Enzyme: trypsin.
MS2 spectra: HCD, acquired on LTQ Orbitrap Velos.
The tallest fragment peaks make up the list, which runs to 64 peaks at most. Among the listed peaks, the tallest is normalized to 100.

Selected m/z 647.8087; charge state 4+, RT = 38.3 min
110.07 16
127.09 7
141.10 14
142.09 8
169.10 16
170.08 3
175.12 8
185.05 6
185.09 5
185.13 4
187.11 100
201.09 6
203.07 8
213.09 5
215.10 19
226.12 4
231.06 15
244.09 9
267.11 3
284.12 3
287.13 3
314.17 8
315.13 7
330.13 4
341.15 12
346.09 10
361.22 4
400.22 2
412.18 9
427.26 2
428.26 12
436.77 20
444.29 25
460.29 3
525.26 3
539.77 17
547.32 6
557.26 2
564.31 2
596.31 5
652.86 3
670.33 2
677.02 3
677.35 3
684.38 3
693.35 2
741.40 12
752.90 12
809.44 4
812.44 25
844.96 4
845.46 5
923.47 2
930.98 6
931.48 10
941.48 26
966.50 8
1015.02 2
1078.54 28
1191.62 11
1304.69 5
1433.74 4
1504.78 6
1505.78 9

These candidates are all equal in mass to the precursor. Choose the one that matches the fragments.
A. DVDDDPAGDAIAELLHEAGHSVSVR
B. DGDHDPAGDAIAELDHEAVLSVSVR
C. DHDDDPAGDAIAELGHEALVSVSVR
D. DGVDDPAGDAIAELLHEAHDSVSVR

Choice A, DVDDDPAGDAIAELLHEAGHSVSVR.

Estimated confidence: almost certain, 99%
What each peak is: 187.11 [a2+] | 1078.54 [y10+] | 941.48 [y9+] | 812.44 [y8+] | 215.10 [b2+] | 539.77 [y10++] | 110.07 [imm(H)] | 169.10 [internal-PA] | 231.06 [internal-DD] | 141.10 [internal-PA-CO] | 741.40 [y7+] | 341.15 [internal-DPAG] | 752.90 [y14++] | 1191.62 [y11+] | 346.09 [internal-DDD] | 931.48 [y18++ 13C] | 1505.78 [y14+ 13C] | 244.09 [internal-AGD] | 412.18 [internal-PAGDA] | 314.17 [internal-IAE] | 175.12 [y1+] | 203.07 [internal-DD-CO] | 966.50 [y19++] | 315.13 [internal-AGDA] | 547.32 [y5+] | 1504.78 [y14+] | 930.98 [y18++] | 201.09 [internal-AE] | 596.31 [y11++] | 845.46 [y16++ 13C] | 1304.69 [y12+] | 213.09 [internal-DP] | 185.09 [internal-DP-CO] | 185.13 [internal-AI] | 1433.74 [y13+] | 844.96 [y16++] | 809.44 [y15++] | 361.22 [y3+] | 226.12 [internal-PAG] | 330.13 [b3+] | 684.38 [y6+] | 460.29 [y4+] | 267.11 [internal-HE] | 652.86 [y12++] | 525.26 [internal-PAGDAI] | 677.02 [y20+++] | 284.12 [internal-DPA] | 923.47 [y9-H2O+] | 1015.02 [y20++] | 427.26 [internal-IAEL]